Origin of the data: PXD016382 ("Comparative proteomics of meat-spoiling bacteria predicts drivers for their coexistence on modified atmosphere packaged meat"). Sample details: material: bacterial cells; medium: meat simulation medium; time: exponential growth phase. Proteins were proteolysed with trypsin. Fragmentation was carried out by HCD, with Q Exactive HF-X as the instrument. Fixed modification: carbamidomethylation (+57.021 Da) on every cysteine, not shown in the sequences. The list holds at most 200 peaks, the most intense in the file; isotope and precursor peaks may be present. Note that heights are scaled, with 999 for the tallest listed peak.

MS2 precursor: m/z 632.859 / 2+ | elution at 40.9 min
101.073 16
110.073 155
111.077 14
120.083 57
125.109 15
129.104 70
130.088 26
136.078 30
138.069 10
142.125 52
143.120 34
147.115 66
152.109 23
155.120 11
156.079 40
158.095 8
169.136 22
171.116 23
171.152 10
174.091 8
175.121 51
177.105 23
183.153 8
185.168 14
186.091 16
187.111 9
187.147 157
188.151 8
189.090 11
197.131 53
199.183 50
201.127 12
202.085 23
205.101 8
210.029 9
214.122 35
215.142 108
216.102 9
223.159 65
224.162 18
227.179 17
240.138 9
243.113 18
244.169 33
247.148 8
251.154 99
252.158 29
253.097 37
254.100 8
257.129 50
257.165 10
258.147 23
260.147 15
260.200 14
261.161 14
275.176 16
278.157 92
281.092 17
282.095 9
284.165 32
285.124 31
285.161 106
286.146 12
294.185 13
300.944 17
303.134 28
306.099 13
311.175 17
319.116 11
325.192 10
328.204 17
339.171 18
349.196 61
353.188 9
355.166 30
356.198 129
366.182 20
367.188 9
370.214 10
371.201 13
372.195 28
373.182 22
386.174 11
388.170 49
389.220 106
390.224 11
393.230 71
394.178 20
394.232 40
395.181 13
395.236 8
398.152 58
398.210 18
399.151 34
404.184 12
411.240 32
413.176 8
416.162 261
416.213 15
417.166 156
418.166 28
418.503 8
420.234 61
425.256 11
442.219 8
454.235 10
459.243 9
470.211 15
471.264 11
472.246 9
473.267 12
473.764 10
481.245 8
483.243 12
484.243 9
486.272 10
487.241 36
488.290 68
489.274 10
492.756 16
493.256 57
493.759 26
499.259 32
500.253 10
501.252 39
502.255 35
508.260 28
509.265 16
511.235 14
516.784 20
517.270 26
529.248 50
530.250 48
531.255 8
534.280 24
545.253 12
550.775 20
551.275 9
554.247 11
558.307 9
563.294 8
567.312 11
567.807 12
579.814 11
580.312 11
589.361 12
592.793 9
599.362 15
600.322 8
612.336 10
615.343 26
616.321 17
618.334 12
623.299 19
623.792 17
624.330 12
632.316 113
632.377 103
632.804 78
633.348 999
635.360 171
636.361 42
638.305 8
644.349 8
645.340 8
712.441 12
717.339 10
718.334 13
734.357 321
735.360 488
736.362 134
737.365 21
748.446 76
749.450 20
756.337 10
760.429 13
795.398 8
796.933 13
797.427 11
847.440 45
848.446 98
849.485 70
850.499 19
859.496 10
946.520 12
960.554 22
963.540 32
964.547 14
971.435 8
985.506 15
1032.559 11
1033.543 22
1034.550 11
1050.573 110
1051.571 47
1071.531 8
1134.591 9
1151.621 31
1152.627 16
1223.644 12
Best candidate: LTSNTIFVNQK (99%)
Modifications: none
Molecular formula: C56H93N15O18
Monoisotopic mass: 1263.6823 Da
Cleavages seen: 9 of 10
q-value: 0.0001
Organism: Brochothrix thermosphacta
Fragment annotation: 101.073: imm. Q; 120.083: imm. F; 129.104: y1-H2O; 130.088: y1-NH3; 147.115: y1; 187.147: a2; 188.151: a2 isotope; 197.131: b2-H2O; 215.142: b2; 257.165: y2-H2O; 258.147: y2-NH3; 275.176: y2; 284.165: b3-H2O; 285.124: internal TSN-H2O; 303.134: internal TSN; 372.195: y3-NH3; 389.220: y3; 390.224: y3 isotope; 398.210: b4-H2O; 404.184: internal TSNT; 471.264: y4-NH3; 473.267: y8-H2O++; 473.764: y8-H2O++ isotope; 488.290: y4; 489.274: a5; 499.259: b5-H2O; 516.784: y9-H2O++; 517.270: b5; 567.312: y10-H2O++; 567.807: y10-NH3++; 618.334: y5-NH3; 635.360: y5; 636.361: y5 isotope; 748.446: y6; 749.450: y6 isotope; 946.520: y8-NH3; 963.540: y8; 964.547: y8 isotope; 1032.559: y9-H2O; 1033.543: y9-NH3; 1034.550: y9-NH3 isotope; 1050.573: y9; 1051.571: y9 isotope; 1134.591: y10-NH3; 1151.621: y10; 1152.627: y10 isotope
Probably co-isolated: YDHLPEDAFR (2+, m/z 631.80): 175.121: y1; 393.230: y3; 416.162: b3; 508.260: y4; 529.248: b4; 734.357: y6; 847.440: y7